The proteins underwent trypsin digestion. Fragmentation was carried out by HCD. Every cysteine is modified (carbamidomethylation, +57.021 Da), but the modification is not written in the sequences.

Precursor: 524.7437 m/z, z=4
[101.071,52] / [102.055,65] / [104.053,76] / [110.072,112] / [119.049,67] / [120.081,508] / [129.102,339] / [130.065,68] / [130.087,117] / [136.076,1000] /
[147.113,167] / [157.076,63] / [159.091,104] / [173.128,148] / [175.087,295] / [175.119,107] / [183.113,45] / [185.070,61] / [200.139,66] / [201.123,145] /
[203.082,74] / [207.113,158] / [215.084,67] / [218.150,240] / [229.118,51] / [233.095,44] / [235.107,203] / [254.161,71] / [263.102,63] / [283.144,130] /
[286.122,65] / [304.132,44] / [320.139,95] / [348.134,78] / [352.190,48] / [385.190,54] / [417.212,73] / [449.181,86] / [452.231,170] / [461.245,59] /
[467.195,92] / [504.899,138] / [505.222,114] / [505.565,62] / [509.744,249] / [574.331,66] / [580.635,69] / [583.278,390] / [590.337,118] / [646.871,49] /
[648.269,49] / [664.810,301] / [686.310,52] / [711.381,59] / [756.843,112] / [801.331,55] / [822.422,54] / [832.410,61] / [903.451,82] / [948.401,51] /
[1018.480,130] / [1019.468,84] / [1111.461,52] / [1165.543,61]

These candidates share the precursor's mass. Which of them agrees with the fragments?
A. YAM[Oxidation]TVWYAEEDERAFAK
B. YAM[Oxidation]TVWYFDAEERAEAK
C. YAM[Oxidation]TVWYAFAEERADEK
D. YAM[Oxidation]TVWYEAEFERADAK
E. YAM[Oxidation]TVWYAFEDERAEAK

Best fit: B
b and y ions matched to peaks: 8 for A, 14 for B, 6 for C, 7 for D and 9 for E.

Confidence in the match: very likely
Peaks accounted for:
- E immonium, 102.06
- M immonium, 104.05
- F immonium, 120.08
- y1-H2O, 129.10
- y1-NH3, 130.09
- Y immonium, 136.08
- y1, 147.11
- W immonium, 159.09
- y2-H2O, 200.14
- y2-NH3, 201.12
- a2, 207.11
- y2, 218.15
- b2, 235.11
- int FD, 263.10
- y6^2, 352.19
- y8^2, 452.23
- y12^3, 505.57
- y9^2, 509.74
- y5, 574.33
- y10^2, 583.28
- y11^2, 664.81
- y7, 832.41
- y8, 903.45
- y9, 1018.48
- y10, 1165.54